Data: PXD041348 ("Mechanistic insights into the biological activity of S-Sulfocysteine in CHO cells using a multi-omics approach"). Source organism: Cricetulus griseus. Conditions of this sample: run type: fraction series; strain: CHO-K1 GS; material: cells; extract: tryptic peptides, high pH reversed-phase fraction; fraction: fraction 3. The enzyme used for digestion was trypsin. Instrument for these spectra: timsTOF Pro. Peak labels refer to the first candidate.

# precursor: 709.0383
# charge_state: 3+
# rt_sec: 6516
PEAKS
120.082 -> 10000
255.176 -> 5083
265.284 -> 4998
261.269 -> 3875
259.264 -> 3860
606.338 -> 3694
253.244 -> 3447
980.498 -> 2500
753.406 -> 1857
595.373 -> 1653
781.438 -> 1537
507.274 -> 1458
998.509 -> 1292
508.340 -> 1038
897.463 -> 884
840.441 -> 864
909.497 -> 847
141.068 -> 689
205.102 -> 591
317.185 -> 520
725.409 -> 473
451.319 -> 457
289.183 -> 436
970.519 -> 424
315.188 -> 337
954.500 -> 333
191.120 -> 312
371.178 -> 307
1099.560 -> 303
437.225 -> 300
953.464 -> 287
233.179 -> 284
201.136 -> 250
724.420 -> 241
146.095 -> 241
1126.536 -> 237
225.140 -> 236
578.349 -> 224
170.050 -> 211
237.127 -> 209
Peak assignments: {"immonium F": 120.08, "b3": 606.34, "b7-H2O": 980.50, "b4": 753.41, "y3": 595.37, "y5": 781.44, "b2": 507.27, "b7": 998.51, "y2": 508.34, "b6": 897.46, "b5": 840.44, "y7": 909.50, "y1": 451.32, "y3-H2O 2+": 289.18, "a7": 970.52, "y4": 724.42, "a3": 578.35}
Top hit: [TMTpro]-SDVFSGTFAGAGESGK[TMTpro], probability 0.99
PTMs: a TMTpro tag on the N-terminus and a TMTpro tag on K16; Chemical formula: C81[13C]14H147N19[15N]4O31; Monoisotopic mass: 2124.0984 Da; Cleavages seen: 12 of 15; Neutral mass: 2124.093 Da